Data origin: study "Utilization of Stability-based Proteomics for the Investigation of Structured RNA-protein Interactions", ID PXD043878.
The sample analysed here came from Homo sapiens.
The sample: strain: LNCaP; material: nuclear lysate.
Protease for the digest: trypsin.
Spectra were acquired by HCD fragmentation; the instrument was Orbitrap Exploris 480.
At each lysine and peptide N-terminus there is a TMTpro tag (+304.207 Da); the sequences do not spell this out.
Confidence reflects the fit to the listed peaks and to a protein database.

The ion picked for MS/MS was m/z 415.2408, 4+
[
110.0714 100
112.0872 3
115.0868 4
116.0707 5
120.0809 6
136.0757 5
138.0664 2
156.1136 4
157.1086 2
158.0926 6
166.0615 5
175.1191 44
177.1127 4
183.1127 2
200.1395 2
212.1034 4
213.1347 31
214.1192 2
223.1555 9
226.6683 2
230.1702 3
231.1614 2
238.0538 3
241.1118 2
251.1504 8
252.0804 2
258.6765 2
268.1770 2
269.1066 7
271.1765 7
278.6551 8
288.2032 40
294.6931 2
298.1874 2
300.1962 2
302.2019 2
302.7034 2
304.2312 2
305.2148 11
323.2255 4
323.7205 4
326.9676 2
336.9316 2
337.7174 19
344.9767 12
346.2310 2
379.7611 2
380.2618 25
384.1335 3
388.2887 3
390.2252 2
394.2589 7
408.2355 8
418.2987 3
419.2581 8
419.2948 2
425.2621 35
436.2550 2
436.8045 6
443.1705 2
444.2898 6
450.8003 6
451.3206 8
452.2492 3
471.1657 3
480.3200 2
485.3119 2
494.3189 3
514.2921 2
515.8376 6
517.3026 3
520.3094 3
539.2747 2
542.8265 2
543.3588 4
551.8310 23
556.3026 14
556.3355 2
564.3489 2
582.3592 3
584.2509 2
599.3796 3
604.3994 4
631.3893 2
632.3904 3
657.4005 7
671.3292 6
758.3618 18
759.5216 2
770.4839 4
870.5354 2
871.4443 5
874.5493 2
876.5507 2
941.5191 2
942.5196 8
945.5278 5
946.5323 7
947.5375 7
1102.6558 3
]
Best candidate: RVNILSDMHLR
Estimated confidence: almost certain, 99%
Elemental formula: C65[13C]7H125N21[15N]2O19S; Error: -4.7 ppm; Share of listed intensity explained: 66%; Organism: Homo sapiens; Precursor neutral mass: 1656.934 Da; Stretches of unproven order: V2-N3
Annotated peaks: immonium H at 110.07, y1 at 175.12, y2 at 288.20, y3 at 425.26, y3^2 at 213.13, b7^2 at 551.83, b3^2 at 337.72, y6 at 758.36, y4 at 556.30, tag ion at 305.21, int(HL-28) at 223.16, int(HL) at 251.15, y4^2 at 278.66, y3-17 at 408.24, int(MH) at 269.11, b4^2 at 394.26, b3-17 at 657.40, y2-17 at 271.18, y1-17 at 158.09, y5 at 671.33, b5^2 at 450.80, y7 at 871.44, b4-17 at 770.48, b2-17 at 543.36, b6^2 at 494.32, b7 at 1102.66, immonium R-17 at 112.09, int(SDMH) at 471.17, int(DMH) at 384.13, b1^2 at 231.16, b6-18^2 at 485.31, y4-17 at 539.27, b7-18^2 at 542.83, y1-18 at 157.11, int(MH-28) at 241.11, int(VN) at 214.12